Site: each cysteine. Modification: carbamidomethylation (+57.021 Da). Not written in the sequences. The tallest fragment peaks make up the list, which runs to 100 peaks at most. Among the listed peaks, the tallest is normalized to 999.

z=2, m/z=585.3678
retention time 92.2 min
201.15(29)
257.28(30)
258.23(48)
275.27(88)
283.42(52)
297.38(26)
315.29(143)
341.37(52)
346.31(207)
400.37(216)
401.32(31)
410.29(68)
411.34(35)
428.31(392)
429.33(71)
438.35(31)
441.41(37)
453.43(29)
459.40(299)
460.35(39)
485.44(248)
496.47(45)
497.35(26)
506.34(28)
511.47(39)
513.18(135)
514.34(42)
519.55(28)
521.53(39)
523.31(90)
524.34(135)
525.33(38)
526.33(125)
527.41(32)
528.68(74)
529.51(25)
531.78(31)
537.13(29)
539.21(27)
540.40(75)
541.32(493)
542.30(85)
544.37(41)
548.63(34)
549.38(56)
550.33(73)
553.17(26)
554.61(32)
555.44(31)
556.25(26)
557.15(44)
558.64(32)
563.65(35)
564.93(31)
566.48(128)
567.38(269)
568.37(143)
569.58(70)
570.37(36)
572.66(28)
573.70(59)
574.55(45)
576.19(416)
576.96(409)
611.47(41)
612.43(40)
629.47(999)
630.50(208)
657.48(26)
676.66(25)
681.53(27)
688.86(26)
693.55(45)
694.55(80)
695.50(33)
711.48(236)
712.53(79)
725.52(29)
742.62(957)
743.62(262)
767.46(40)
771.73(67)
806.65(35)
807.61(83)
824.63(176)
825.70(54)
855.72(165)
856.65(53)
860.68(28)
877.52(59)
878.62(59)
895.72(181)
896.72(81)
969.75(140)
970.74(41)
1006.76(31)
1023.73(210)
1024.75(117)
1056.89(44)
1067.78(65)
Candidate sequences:
#1 LSLNVPSLKAK, probability 75%
#2 LSLNVPSLAKK, probability 20%
Two adjacent residues could be the other way round.
Observed mass: 1168.721 Da
Peak identities for the leading candidate:
346.31,y3
400.37,a4
410.29,b4-H2O
428.31,b4
429.33,b4 M+1
441.41,y4-H2O
459.40,y4
460.35,y4 M+1
485.44,y9²⁺
527.41,b5
576.19,precursor-H2O²⁺
693.55,b7-H2O
694.55,b7-NH3
695.50,b7-NH3 M+1
711.48,b7
712.53,b7 M+1
725.52,y7-NH3
742.62,y7
743.62,y7 M+1
806.65,b8-H2O
807.61,b8-NH3
824.63,b8
825.70,b8 M+1
969.75,y9
970.74,y9 M+1
1006.76,b10-NH3
1023.73,b10
1024.75,b10 M+1

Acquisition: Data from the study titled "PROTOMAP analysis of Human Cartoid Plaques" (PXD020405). Sampled organism(s): Homo sapiens. Conditions of this sample: material: carotid atherosclerotic plaque tissue; clinical group: carotid atherosclerosis; method: SDS-PAGE in-gel tryptic digest, label-free LC-MS/MS; fraction: gel band 10. The proteins underwent trypsin digestion. Fragmentation | CID. Low-resolution MS/MS; allow 0.5 m/z on fragment masses.